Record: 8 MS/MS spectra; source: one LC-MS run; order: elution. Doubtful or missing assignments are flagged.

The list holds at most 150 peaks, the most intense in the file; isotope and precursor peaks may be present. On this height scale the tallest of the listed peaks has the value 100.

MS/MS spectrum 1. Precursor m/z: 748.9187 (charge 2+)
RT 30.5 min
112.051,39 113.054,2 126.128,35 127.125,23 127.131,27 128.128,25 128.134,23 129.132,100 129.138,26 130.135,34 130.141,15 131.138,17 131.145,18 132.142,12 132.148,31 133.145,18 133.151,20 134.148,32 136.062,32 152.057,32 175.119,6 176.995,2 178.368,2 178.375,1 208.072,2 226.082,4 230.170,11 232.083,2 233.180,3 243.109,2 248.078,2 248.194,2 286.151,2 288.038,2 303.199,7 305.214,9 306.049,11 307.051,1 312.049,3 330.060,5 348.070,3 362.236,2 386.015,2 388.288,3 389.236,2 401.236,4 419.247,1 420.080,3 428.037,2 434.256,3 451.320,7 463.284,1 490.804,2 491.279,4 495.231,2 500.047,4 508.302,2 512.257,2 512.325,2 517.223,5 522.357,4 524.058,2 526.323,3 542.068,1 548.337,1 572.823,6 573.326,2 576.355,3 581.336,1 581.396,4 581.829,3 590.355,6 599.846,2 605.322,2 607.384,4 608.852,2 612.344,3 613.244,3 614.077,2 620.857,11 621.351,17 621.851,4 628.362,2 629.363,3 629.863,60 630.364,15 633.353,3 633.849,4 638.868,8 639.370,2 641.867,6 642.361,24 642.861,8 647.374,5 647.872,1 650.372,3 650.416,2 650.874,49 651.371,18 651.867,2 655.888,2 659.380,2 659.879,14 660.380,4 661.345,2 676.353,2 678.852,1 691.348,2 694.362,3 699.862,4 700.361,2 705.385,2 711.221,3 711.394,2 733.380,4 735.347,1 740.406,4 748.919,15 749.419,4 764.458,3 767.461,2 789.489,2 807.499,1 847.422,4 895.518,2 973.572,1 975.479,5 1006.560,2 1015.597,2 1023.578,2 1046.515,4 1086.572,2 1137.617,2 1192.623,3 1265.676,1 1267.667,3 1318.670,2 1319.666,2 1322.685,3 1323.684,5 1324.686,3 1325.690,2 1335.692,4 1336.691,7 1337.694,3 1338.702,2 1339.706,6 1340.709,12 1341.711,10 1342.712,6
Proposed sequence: (+304.21)-GEGGQNQAK(+304.21)
Confidence: very likely, 90%
Alternative assignments: n/a
Fragment matches: 126.128 = reporter ion, 127.125 = reporter ion, 127.131 = reporter ion, 128.128 = reporter ion, 128.134 = reporter ion, 129.132 = reporter ion, 129.138 = reporter ion, 130.135 = reporter ion, 130.141 = reporter ion, 131.138 = reporter ion, 131.145 = reporter ion, 132.142 = reporter ion, 132.148 = reporter ion, 133.145 = reporter ion, 133.151 = reporter ion, 134.148 = reporter ion, 305.214 = cleaved tag, 362.236 = b1, 451.320 = y1, 463.284 = a2, 491.279 = b2, 522.357 = y2, 605.322 = b4, 650.416 = y3, 705.385 = a5, 733.380 = b5, 740.406 = precursor-NH3^2, 748.919 = precursor^2, 749.419 = precursor^2 iso1, 764.458 = y4, 847.422 = b6, 975.479 = b7, 1006.560 = y7, 1046.515 = b8

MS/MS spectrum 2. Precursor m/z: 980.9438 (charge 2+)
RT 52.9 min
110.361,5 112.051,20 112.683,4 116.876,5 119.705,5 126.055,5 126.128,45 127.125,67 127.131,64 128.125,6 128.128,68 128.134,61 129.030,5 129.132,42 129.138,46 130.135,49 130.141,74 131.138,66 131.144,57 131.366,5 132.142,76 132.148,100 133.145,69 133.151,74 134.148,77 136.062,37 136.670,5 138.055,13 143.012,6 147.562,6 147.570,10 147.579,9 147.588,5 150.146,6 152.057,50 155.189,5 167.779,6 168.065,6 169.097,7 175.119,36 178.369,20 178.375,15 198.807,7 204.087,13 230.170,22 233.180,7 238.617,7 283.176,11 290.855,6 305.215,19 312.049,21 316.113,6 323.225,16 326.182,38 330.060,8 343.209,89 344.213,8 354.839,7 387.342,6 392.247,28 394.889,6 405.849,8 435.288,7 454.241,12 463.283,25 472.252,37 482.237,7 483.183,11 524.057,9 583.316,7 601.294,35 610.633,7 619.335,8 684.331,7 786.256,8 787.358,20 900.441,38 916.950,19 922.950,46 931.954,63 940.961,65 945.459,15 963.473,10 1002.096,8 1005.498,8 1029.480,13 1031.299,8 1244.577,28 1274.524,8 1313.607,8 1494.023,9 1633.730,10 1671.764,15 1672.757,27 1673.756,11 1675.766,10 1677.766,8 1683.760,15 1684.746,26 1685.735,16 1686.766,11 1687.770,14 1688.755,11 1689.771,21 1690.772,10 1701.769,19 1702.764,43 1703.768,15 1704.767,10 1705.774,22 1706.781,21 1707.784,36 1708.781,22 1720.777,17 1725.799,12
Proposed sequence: (+304.21)-SASS(+79.97)SQELGEEEPAR
Confidence: very likely, 85%
Alternative assignments: (+304.21)-SAS(+79.97)SSQELGEEEPAR (long shot, 10%)
Fragment matches (first sequence): 126.128 = reporter ion, 127.125 = reporter ion, 127.131 = reporter ion, 128.125 = reporter ion, 128.128 = reporter ion, 128.134 = reporter ion, 129.132 = reporter ion, 129.138 = reporter ion, 130.135 = reporter ion, 130.141 = reporter ion, 131.138 = reporter ion, 131.144 = reporter ion, 132.142 = reporter ion, 132.148 = reporter ion, 133.145 = reporter ion, 133.151 = reporter ion, 134.148 = reporter ion, 175.119 = y1, 305.215 = cleaved tag, 316.113 = int(GEE), 326.182 = y3-NH3, 343.209 = y3, 344.213 = y3 iso1, 392.247 = b1, 435.288 = a2, 454.241 = y4-H2O, 463.283 = b2, 472.252 = y4, 601.294 = y5, 619.335 = b4-H3PO4, 787.358 = y7, 900.441 = y8, 931.954 = precursor-H3PO4^2, 963.473 = b7-H3PO4, 1029.480 = y9, 1244.577 = y11, 1313.607 = y12-H3PO4

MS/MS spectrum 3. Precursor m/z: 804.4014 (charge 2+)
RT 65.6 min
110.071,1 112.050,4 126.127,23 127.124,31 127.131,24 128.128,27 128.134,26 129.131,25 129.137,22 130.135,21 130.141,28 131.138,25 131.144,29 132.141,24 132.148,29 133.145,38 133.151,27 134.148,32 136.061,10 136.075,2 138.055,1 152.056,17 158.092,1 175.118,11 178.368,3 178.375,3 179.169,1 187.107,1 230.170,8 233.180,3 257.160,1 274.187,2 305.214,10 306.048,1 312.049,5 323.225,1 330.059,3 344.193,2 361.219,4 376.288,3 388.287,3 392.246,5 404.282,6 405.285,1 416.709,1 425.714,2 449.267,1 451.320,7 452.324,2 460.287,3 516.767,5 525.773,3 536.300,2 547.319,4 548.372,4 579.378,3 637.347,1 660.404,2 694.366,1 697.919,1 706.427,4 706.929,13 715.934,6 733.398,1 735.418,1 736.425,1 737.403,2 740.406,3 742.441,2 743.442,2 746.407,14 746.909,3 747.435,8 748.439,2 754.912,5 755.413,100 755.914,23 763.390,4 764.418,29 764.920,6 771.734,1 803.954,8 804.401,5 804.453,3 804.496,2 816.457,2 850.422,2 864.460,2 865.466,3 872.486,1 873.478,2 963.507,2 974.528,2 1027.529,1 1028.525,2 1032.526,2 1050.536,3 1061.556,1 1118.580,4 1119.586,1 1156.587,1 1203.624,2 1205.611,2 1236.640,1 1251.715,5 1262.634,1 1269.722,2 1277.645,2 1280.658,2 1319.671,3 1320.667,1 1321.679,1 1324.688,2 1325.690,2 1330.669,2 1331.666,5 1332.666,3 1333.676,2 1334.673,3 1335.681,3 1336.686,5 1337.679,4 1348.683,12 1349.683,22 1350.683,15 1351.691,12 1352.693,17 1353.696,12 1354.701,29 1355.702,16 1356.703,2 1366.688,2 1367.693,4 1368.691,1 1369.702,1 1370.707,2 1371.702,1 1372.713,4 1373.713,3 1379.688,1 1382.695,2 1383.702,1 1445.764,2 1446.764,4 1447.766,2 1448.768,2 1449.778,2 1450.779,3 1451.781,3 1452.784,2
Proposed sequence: (+304.21)-SGSTGS(+79.97)SLSVSVR
Confidence: near certain, 98%
Alternative assignments: n/a
Fragment matches: 126.127 = reporter ion, 127.124 = reporter ion, 127.131 = reporter ion, 128.128 = reporter ion, 128.134 = reporter ion, 129.131 = reporter ion, 129.137 = reporter ion, 130.135 = reporter ion, 130.141 = reporter ion, 131.138 = reporter ion, 131.144 = reporter ion, 132.141 = reporter ion, 132.148 = reporter ion, 133.145 = reporter ion, 133.151 = reporter ion, 134.148 = reporter ion, 158.092 = y1-NH3, 175.118 = y1, 257.160 = y2-NH3, 274.187 = y2, 305.214 = cleaved tag, 344.193 = y3-NH3, 361.219 = y3, 392.246 = b1, 449.267 = b2, 460.287 = y4, 536.300 = b3, 547.319 = y5, 637.347 = b4, 660.404 = y6, 694.366 = b5, 747.435 = y7, 748.439 = y7 iso1, 755.413 = precursor-H3PO4^2, 755.914 = precursor-H3PO4^2 iso1, 763.390 = b6-H3PO4, 804.401 = precursor^2, 816.457 = y8-H3PO4, 850.422 = b7-H3PO4, 873.478 = y9-H3PO4, 963.507 = b8-H3PO4, 974.528 = y10-H3PO4, 1050.536 = b9-H3PO4, 1061.556 = y11-H3PO4, 1118.580 = y12-H3PO4, 1119.586 = y12-H3PO4 iso1, 1236.640 = b11-H3PO4

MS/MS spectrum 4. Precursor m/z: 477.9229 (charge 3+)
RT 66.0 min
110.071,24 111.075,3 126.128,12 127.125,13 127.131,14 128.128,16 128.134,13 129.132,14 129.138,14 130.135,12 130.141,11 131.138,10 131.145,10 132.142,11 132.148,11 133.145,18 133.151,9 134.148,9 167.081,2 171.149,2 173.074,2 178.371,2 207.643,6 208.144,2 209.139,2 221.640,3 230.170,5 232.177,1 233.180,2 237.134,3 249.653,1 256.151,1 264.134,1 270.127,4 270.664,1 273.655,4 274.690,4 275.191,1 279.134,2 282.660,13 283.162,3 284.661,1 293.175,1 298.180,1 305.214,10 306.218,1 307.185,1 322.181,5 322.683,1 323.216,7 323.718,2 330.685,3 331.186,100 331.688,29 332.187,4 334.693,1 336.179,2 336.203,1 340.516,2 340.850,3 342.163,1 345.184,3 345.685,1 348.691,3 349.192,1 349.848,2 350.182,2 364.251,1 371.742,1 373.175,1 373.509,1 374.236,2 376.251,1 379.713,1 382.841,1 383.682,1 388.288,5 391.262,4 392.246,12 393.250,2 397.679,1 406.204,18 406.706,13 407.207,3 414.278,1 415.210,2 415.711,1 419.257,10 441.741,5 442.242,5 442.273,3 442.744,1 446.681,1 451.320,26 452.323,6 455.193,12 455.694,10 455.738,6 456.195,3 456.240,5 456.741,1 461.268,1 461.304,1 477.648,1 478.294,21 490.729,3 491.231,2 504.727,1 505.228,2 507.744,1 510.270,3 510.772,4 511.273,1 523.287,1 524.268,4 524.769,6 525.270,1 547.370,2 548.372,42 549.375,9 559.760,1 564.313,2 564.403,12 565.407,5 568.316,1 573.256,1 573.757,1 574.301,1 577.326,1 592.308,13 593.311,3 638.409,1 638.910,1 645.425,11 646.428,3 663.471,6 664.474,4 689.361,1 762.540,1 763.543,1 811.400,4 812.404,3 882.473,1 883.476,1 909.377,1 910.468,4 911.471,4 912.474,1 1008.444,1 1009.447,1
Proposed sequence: (+304.21)-SMS(+79.97)PPPK(+304.21)
Confidence: near certain, 99%
Alternative assignments: n/a
Fragment matches: 126.128 = reporter ion, 127.125 = reporter ion, 127.131 = reporter ion, 128.128 = reporter ion, 128.134 = reporter ion, 129.132 = reporter ion, 129.138 = reporter ion, 130.135 = reporter ion, 130.141 = reporter ion, 131.138 = reporter ion, 131.145 = reporter ion, 132.142 = reporter ion, 132.148 = reporter ion, 133.145 = reporter ion, 133.151 = reporter ion, 134.148 = reporter ion, 274.690 = y2^2, 275.191 = y2^2 iso1, 305.214 = cleaved tag, 306.218 = cleaved tag iso1, 323.216 = y3^2, 323.718 = y3^2 iso1, 364.251 = a1, 371.742 = y4^2, 392.246 = b1, 393.250 = b1 iso1, 451.320 = y1, 452.323 = y1 iso1, 523.287 = b2, 548.372 = y2, 549.375 = y2 iso1, 592.308 = b3-H3PO4, 593.311 = b3-H3PO4 iso1, 645.425 = y3, 646.428 = y3 iso1, 689.361 = b4-H3PO4

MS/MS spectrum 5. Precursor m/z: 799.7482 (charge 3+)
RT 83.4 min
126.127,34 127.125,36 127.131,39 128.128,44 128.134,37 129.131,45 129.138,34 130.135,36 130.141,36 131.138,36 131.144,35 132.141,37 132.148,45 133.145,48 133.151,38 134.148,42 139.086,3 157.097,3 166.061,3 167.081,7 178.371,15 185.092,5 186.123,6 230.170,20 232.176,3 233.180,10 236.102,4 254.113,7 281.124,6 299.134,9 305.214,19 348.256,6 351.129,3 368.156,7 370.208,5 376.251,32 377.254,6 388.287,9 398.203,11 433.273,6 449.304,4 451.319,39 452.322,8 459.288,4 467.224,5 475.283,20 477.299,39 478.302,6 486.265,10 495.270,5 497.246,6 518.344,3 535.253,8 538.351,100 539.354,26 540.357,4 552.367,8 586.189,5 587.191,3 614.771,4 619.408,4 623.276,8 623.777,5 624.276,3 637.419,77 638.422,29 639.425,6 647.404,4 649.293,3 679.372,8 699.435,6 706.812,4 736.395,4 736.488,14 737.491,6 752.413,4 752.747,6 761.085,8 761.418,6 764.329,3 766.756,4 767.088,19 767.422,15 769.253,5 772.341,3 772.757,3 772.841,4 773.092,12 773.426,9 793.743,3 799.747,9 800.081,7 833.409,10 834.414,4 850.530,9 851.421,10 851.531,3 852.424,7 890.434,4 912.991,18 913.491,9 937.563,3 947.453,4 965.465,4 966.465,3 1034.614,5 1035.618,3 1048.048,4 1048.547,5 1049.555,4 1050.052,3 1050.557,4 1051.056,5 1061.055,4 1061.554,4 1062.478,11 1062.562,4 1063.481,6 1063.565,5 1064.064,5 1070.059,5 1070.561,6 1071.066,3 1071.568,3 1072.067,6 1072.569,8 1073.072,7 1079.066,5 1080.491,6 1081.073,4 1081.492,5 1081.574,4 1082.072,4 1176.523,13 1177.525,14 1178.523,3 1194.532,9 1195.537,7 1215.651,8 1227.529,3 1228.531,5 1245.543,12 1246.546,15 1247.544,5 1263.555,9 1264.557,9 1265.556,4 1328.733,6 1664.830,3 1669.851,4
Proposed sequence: (+304.21)-TS(+79.97)PGRADLPGSSSTFTK(+304.21)
Confidence: very likely, 85%
Alternative assignments: (+304.21)-T(+79.97)SPGRADLPGSSSTFTK(+304.21) (long shot, 5%)
Fragment matches (first sequence): 126.127 = reporter ion, 127.125 = reporter ion, 127.131 = reporter ion, 128.128 = reporter ion, 128.134 = reporter ion, 129.131 = reporter ion, 129.138 = reporter ion, 130.135 = reporter ion, 130.141 = reporter ion, 131.138 = reporter ion, 131.144 = reporter ion, 132.141 = reporter ion, 132.148 = reporter ion, 133.145 = reporter ion, 133.151 = reporter ion, 134.148 = reporter ion, 305.214 = cleaved tag, 451.319 = y1, 452.322 = y1 iso1, 475.283 = b2-H3PO4, 486.265 = b7-H3PO4^2, 535.253 = b7^2, 552.367 = y2, 699.435 = y3, 767.088 = precursor-H3PO4^3, 767.422 = precursor-H3PO4^3 iso1, 793.743 = precursor-H2O^3, 799.747 = precursor^3, 800.081 = precursor^3 iso1, 912.991 = y15^2, 913.491 = y15^2 iso1, 1215.651 = y9, 1328.733 = y10

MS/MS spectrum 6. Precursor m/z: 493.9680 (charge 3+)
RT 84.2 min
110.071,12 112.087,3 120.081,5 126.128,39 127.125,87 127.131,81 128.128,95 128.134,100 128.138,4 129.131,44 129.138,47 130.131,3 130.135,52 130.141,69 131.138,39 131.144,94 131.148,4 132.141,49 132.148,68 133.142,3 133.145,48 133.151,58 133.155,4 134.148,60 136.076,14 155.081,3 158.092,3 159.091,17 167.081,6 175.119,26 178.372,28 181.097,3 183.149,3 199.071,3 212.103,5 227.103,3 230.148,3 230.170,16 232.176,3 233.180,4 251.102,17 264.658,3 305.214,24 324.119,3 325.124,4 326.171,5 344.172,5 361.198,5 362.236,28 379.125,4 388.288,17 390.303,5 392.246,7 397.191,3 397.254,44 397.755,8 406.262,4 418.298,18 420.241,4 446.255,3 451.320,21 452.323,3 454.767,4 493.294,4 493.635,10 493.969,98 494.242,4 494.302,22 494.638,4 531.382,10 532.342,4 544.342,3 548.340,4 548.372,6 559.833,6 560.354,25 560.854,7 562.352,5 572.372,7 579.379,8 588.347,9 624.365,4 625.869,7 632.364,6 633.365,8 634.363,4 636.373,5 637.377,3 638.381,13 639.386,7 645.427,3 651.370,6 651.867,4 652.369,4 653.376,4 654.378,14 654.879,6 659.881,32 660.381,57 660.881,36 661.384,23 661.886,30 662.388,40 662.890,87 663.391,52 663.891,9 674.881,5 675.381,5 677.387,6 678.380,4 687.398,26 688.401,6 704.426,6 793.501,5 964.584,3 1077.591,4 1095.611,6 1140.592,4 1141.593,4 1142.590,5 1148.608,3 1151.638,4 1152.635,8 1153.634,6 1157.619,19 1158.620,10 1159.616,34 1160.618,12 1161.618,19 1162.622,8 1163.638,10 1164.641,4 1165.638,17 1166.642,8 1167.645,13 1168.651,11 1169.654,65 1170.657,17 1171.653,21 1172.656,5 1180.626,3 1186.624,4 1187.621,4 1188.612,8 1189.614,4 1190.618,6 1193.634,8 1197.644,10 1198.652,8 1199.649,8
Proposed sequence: (+304.21)-GPLDK(+304.21)WR
Confidence: near certain, 99%
Alternative assignments: n/a
Fragment matches: 112.087 = R-NH3 immonium, 126.128 = reporter ion, 127.125 = reporter ion, 127.131 = reporter ion, 128.128 = reporter ion, 128.134 = reporter ion, 128.138 = reporter ion, 129.131 = reporter ion, 129.138 = reporter ion, 130.131 = reporter ion, 130.135 = reporter ion, 130.141 = reporter ion, 131.138 = reporter ion, 131.144 = reporter ion, 131.148 = reporter ion, 132.141 = reporter ion, 132.148 = reporter ion, 133.142 = reporter ion, 133.145 = reporter ion, 133.151 = reporter ion, 133.155 = reporter ion, 134.148 = reporter ion, 158.092 = y1-NH3, 159.091 = W immonium, 175.119 = y1, 305.214 = cleaved tag, 344.172 = y2-NH3, 361.198 = y2, 362.236 = b1, 397.254 = y3^2, 397.755 = y3^2 iso1, 446.255 = y4-NH3^2, 454.767 = y4^2, 493.969 = precursor^3, 494.302 = precursor^3 iso1, 494.638 = precursor^3 iso2, 559.833 = y6^2, 560.354 = b5^2, 560.854 = b5^2 iso1, 572.372 = b3, 687.398 = b4, 688.401 = b4 iso1, 793.501 = y3

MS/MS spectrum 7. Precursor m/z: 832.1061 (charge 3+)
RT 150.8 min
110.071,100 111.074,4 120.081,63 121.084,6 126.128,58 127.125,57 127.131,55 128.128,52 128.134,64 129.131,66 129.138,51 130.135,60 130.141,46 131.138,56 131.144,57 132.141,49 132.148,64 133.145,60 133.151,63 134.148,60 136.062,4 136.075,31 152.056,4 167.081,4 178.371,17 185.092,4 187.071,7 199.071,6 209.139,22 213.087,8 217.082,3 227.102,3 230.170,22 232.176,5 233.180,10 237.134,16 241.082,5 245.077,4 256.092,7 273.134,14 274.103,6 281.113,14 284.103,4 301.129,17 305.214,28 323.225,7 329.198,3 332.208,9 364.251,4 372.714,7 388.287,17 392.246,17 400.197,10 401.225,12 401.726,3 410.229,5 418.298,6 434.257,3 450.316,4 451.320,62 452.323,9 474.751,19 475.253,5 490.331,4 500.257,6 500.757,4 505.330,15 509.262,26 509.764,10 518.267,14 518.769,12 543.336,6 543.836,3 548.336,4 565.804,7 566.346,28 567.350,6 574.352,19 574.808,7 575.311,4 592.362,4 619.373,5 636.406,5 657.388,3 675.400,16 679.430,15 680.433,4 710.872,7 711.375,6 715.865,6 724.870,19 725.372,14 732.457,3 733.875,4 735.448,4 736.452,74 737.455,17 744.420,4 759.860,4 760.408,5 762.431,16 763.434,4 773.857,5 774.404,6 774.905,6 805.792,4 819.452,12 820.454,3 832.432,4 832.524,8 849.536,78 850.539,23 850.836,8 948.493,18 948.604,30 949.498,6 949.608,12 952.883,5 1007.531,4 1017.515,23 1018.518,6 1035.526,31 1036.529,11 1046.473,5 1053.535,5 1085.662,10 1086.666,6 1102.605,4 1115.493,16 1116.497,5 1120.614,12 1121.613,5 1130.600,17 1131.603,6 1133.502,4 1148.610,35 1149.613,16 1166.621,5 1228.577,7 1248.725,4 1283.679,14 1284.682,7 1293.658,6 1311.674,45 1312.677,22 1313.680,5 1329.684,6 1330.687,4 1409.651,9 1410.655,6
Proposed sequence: (+304.21)-SLSTS(+79.97)GESLYHVLGLDK(+304.21)
Confidence: toss-up, 55%
Alternative assignments: (+304.21)-SLST(+79.97)SGESLYHVLGLDK(+304.21) (long shot, 35%); (+304.21)-SLS(+79.97)TSGESLYHVLGLDK(+304.21) (long shot, 10%)
Fragment matches (first sequence): 110.071 = H immonium, 111.074 = H immonium iso1, 126.128 = reporter ion, 127.125 = reporter ion, 127.131 = reporter ion, 128.128 = reporter ion, 128.134 = reporter ion, 129.131 = reporter ion, 129.138 = reporter ion, 130.135 = reporter ion, 130.141 = reporter ion, 131.138 = reporter ion, 131.144 = reporter ion, 132.141 = reporter ion, 132.148 = reporter ion, 133.145 = reporter ion, 133.151 = reporter ion, 134.148 = reporter ion, 136.075 = Y immonium, 187.071 = int(GE), 199.071 = int(ES-H2O), 209.139 = int(HV-CO), 217.082 = int(ES), 237.134 = int(HV), 256.092 = int(GES-H2O), 273.134 = int(YH-CO), 274.103 = int(GES), 301.129 = int(YH), 305.214 = cleaved tag, 364.251 = a1, 392.246 = b1, 400.197 = int(YHV), 451.320 = y1, 452.323 = y1 iso1, 505.330 = b2, 543.336 = y7^2, 543.836 = y7^2 iso1, 548.336 = y2-H2O, 566.346 = y2, 567.350 = y2 iso1, 574.352 = b3-H2O, 592.362 = b3, 675.400 = b4-H2O, 679.430 = y3, 680.433 = y3 iso1, 724.870 = b11-H3PO4^2, 725.372 = b11-H3PO4^2 iso1, 736.452 = y4, 737.455 = y4 iso1, 762.431 = b5-H3PO4, 763.434 = b5-H3PO4 iso1, 773.857 = b11^2, 774.404 = b12-H3PO4^2, 774.905 = b12-H3PO4^2 iso1, 819.452 = b6-H3PO4, 820.454 = b6-H3PO4 iso1, 849.536 = y5, 850.539 = y5 iso1, 948.493 = b7-H3PO4, 948.604 = y6, 949.498 = b7-H3PO4 iso1, 949.608 = y6 iso1, 1035.526 = b8-H3PO4, 1036.529 = b8-H3PO4 iso1, 1046.473 = b7, 1085.662 = y7, 1086.666 = y7 iso1, 1115.493 = b8-H2O, 1116.497 = b8-H2O iso1, 1133.502 = b8, 1148.610 = b9-H3PO4, 1149.613 = b9-H3PO4 iso1, 1228.577 = b9-H2O, 1248.725 = y8, 1311.674 = b10-H3PO4, 1312.677 = b10-H3PO4 iso1, 1313.680 = b10-H3PO4 iso2, 1409.651 = b10, 1410.655 = b10 iso1

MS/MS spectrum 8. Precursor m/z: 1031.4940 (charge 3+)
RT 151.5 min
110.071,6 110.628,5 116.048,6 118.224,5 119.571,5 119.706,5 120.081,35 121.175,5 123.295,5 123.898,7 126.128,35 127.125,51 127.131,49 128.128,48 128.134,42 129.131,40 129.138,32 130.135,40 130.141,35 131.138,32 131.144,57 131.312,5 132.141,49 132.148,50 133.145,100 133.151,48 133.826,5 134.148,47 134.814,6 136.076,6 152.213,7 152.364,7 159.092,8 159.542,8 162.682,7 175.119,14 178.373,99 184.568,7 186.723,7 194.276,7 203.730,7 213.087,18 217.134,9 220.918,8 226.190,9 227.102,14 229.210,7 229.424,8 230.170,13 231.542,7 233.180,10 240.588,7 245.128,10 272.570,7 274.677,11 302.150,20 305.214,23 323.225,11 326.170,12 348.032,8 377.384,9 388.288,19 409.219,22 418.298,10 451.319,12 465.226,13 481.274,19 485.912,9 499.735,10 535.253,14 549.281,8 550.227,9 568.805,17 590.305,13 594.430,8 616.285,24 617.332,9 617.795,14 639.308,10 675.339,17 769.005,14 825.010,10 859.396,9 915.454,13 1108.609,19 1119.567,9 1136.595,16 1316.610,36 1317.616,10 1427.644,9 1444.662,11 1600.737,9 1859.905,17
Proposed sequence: (+304.21)-SRS(+79.97)VDSAFPFGLQGNTEYLTEFSR
Confidence: toss-up, 60%
Alternative assignments: (+304.21)-SRSVDS(+79.97)AFPFGLQGNTEYLTEFSR (long shot, 15%); (+304.21)-S(+79.97)RSVDSAFPFGLQGNTEYLTEFSR (long shot, 15%)
Fragment matches (first sequence): 120.081 = F immonium, 126.128 = reporter ion, 127.125 = reporter ion, 127.131 = reporter ion, 128.128 = reporter ion, 128.134 = reporter ion, 129.131 = reporter ion, 129.138 = reporter ion, 130.135 = reporter ion, 130.141 = reporter ion, 131.138 = reporter ion, 131.144 = reporter ion, 132.141 = reporter ion, 132.148 = reporter ion, 133.145 = reporter ion, 133.151 = reporter ion, 134.148 = reporter ion, 136.076 = Y immonium, 175.119 = y1, 274.677 = b2^2, 302.150 = int(PFG), 305.214 = cleaved tag, 409.219 = y3, 465.226 = b5^2, 499.735 = b6-H2O^2, 535.253 = b7-H2O^2, 568.805 = b8-H3PO4^2, 617.332 = b9-H3PO4^2, 617.795 = b8^2, 639.308 = y5, 915.454 = y7, 1136.595 = b8-H3PO4, 1316.610 = y11, 1317.616 = y11 iso1, 1427.644 = y12-NH3, 1444.662 = y12

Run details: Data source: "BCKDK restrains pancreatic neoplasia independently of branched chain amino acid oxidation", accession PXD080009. The sample originates from Mus musculus. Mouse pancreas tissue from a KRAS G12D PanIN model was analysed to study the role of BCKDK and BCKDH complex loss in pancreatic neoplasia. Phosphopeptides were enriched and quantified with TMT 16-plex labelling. enzyme=trypsin. Instrument: Orbitrap Fusion Lumos (fragmentation by HCD).